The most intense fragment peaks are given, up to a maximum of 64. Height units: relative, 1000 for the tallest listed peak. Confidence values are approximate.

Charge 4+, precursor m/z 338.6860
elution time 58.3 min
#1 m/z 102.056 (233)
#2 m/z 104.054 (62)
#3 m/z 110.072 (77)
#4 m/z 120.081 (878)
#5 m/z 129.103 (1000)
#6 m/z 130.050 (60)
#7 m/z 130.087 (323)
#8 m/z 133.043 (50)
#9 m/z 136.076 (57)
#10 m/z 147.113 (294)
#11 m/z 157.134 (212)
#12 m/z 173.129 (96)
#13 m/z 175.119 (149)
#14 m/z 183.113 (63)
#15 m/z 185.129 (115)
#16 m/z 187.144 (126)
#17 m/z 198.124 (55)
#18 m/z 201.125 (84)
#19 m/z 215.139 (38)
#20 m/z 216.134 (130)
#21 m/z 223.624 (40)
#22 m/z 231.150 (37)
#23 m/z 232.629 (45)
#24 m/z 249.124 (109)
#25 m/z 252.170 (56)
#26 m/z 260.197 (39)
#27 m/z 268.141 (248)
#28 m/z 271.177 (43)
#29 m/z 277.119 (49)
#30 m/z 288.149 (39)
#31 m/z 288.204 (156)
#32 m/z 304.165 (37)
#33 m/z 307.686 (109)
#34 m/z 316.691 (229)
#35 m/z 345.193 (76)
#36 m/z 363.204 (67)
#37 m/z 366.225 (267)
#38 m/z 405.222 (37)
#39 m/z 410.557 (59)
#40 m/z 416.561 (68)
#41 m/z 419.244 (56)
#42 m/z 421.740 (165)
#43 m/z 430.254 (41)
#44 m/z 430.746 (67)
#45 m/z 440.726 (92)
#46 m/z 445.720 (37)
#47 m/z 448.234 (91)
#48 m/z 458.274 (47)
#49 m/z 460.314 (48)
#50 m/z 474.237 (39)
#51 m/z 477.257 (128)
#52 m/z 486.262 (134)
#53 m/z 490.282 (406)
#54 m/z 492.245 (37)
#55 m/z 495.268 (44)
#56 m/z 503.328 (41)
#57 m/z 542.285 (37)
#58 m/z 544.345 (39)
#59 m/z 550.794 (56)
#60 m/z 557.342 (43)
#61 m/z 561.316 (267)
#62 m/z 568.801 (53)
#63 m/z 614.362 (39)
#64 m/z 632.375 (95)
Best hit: SKFEEVERSLK
Probability correct: 0.99
Mods: none; Theoretical neutral mass: 1350.7143 Da; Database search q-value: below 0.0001; Protein: Glucosidase 2 subunit beta (Prkcsh, O08795); Neutral mass: 1350.715 Da; Order taken from the database: S1-K2, R8-S9
Assigned peaks: 102.056 is Imm-E, 120.081 is Imm-F, 129.103 is y1-H2O, 130.087 is y1-NH3, 147.113 is y1, 173.129 is int. SL-CO, 183.113 is int. SL-H2O, 198.124 is b2-H2O, 201.125 is int. SL, 216.134 is b2, 249.124 is int. FE-CO, 252.170 is y4(2+), 260.197 is y2, 277.119 is int. FE, 307.686 is y5-H2O(2+), 316.691 is y5(2+), 345.193 is b3-H2O, 363.204 is b3, 366.225 is y6(2+), 421.740 is y7-H2O(2+), 430.746 is y7(2+), 474.237 is b4-H2O, 486.262 is y8-H2O(2+), 492.245 is b4, 495.268 is y8(2+), 503.328 is y4, 568.801 is y9(2+), 614.362 is y5-H2O, 632.375 is y5

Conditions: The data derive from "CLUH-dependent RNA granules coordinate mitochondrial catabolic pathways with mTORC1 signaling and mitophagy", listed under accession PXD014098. The origin of the sample is Mus musculus. Proteins extracted in 4% SDS, acetone precipitated, reduced/alkylated, LysC/trypsin digested, SDB-RPS StageTip desalted; Easy nLC 1000 with 50 cm C18 column, 240 min gradient, Q Exactive Plus DDA top10 HCD; MaxQuant LFQ. Sample conditions: material: primary hepatocytes; genotype: liver-specific Cluh knockout. Digest: trypsin. Precursors were fragmented using HCD.